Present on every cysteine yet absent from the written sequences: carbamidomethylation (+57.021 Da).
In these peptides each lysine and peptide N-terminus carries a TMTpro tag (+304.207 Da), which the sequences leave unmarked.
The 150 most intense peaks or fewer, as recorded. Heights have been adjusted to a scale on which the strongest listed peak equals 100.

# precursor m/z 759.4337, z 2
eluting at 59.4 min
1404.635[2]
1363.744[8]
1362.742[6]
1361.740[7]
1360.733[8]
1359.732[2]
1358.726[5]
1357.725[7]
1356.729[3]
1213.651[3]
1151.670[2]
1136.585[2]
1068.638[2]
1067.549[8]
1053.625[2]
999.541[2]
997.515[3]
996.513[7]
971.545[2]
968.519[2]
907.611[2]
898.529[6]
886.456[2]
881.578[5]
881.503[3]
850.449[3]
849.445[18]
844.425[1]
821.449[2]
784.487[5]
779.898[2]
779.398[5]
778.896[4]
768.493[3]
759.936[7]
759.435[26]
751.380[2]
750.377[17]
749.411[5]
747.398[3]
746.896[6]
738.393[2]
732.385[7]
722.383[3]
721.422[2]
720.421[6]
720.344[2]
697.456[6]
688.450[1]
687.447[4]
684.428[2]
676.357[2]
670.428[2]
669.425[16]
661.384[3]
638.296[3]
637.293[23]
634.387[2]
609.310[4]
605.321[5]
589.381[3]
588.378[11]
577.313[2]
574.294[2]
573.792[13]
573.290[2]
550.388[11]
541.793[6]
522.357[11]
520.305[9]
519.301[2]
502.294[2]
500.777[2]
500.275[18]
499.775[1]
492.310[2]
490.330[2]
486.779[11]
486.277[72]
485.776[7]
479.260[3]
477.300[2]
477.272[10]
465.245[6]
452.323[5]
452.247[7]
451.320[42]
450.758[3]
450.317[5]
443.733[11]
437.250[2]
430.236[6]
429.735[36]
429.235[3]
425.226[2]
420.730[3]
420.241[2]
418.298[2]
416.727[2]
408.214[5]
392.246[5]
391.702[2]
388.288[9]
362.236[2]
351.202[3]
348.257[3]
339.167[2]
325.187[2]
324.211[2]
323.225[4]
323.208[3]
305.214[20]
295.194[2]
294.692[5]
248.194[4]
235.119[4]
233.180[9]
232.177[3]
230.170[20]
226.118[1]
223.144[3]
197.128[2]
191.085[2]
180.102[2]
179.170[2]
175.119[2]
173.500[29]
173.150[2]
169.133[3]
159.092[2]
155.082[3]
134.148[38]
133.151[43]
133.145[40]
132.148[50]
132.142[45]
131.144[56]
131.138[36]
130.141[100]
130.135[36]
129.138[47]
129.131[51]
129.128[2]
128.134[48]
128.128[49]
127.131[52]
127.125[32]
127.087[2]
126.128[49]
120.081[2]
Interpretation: CGDLVFAK, almost certain
Mods: only the fixed ones; Formula: C56[13C]14H114N12[15N]4O18S; Monoisotopic mass: 1516.8569 Da; Mass error: -2.7 ppm; Bonds covered: 6 of 7; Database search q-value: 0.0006; Species: Rattus norvegicus; Measured neutral mass: 1516.853 Da; Residues whose order the peaks leave open: G2-D3
Annotated peaks:
| m/z | ion |
|---|---|
| 451.320 | y1 |
| 522.357 | y2 |
| 669.425 | y3 |
| 768.493 | y4 |
| 881.578 | y5 |
| 1053.625 | y7 |
| 465.245 | b1 |
| 637.293 | b3 |
| 750.377 | b4 |
| 849.445 | b5 |
| 996.513 | b6 |
| 1067.549 | b7 |
| 437.250 | a1 |
| 722.383 | a4 |
| 821.449 | a5 |
| 968.519 | a6 |
| 759.435 | precursor²⁺ |
| 120.081 | imm F |
| 305.214 | whole tag |
| 126.128 | reporter ion |
| 127.125 | reporter ion |
| 127.131 | reporter ion |
| 128.128 | reporter ion |
| 128.134 | reporter ion |
| 129.128 | reporter ion |
| 129.131 | reporter ion |
| 129.138 | reporter ion |
| 130.135 | reporter ion |
| 130.141 | reporter ion |
| 131.138 | reporter ion |
| 131.144 | reporter ion |
| 132.142 | reporter ion |
| 132.148 | reporter ion |
| 133.145 | reporter ion |
| 133.151 | reporter ion |
| 134.148 | reporter ion |
| 452.323 | y1 iso1 |
| 638.296 | b3 iso1 |
| 670.428 | y3 iso1 |
| 751.380 | b4 iso1 |
| 759.936 | precursor²⁺ iso1 |
| 850.449 | b5 iso1 |
| 997.515 | b6 iso1 |

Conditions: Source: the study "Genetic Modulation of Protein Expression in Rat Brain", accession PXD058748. Organism of origin: Rattus norvegicus. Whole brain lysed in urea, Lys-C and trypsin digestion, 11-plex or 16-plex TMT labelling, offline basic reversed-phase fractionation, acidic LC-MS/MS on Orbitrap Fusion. The protease here was trypsin. For these measurements the instrument was Orbitrap Fusion and fragmentation was done by HCD.